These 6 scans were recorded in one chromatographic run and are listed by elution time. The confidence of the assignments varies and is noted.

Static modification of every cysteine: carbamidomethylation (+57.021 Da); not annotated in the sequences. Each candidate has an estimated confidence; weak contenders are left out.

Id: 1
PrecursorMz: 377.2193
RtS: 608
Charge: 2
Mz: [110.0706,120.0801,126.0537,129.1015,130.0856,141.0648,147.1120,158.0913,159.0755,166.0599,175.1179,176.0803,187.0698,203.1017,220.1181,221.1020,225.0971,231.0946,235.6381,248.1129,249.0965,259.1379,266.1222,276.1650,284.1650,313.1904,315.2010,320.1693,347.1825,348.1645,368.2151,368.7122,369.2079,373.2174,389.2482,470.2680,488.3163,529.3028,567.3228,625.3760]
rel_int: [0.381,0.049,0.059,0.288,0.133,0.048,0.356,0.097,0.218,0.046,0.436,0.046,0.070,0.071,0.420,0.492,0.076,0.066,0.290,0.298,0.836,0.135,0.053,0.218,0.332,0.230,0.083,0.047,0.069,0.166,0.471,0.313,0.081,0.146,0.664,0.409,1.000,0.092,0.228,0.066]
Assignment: unassigned

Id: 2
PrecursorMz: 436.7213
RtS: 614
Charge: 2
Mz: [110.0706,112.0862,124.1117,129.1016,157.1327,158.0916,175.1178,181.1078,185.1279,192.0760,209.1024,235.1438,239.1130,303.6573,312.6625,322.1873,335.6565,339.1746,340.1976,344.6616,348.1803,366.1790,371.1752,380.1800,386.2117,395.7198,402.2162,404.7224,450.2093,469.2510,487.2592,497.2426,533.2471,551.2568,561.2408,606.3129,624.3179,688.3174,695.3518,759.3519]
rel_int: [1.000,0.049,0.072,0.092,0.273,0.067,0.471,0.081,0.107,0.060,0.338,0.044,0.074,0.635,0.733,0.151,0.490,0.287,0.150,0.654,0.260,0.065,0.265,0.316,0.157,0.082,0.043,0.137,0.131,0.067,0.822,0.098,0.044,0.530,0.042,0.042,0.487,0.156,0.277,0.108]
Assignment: no peptide assigned

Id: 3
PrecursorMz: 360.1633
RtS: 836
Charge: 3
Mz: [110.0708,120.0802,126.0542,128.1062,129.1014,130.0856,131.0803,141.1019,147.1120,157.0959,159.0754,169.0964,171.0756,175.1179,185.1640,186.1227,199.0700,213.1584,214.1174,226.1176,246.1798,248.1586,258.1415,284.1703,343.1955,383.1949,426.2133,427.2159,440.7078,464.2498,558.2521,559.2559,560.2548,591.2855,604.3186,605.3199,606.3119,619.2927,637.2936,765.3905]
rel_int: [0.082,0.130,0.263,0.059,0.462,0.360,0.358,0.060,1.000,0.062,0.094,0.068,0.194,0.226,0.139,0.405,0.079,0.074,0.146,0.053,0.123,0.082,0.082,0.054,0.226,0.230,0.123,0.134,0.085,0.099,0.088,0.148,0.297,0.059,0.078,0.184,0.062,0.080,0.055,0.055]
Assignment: no confident match

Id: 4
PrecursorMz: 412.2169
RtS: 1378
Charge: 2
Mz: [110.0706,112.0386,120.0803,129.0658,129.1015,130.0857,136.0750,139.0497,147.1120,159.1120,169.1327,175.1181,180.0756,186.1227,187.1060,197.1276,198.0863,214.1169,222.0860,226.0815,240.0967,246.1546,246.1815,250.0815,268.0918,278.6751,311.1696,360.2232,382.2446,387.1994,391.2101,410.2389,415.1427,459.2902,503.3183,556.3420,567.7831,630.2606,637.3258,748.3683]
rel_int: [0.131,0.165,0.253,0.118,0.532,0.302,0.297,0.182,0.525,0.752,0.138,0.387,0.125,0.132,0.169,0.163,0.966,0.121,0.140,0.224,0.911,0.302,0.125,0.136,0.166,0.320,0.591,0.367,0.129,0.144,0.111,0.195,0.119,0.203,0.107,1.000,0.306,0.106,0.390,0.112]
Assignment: unassigned

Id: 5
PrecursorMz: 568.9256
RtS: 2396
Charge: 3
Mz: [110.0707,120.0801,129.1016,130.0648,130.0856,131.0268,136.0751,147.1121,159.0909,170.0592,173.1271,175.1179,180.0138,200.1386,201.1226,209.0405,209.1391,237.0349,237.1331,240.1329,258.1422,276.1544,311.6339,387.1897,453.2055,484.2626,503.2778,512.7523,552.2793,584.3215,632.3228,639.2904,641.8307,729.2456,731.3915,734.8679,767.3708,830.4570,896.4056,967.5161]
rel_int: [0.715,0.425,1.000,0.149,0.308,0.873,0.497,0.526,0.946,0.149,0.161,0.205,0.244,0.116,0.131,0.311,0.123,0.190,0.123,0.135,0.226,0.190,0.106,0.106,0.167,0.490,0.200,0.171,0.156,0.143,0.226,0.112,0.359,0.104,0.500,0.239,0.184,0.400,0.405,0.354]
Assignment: no reliable match

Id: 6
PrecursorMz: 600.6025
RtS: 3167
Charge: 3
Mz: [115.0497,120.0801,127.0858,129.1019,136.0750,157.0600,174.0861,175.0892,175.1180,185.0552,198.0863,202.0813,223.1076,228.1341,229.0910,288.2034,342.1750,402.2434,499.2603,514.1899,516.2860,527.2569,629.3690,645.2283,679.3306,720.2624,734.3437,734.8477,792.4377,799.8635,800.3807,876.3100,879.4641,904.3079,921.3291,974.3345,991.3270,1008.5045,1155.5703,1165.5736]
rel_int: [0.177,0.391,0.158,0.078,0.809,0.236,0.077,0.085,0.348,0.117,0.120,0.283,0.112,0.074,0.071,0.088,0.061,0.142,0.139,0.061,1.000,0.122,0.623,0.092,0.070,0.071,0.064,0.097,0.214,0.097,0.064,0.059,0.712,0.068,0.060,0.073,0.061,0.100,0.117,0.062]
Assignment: no peptide assigned

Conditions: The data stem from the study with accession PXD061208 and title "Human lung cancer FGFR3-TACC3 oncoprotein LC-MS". Taxon: Homo sapiens. Recorded for this sample: strain: A549; material: cell lysate immunoprecipitate; genotype: FGFR3 overexpression; extract: anti-FLAG immunoprecipitation. Digestion was done with trypsin. The mass spectrometer used was Orbitrap Exploris 480, with HCD as the fragmentation method.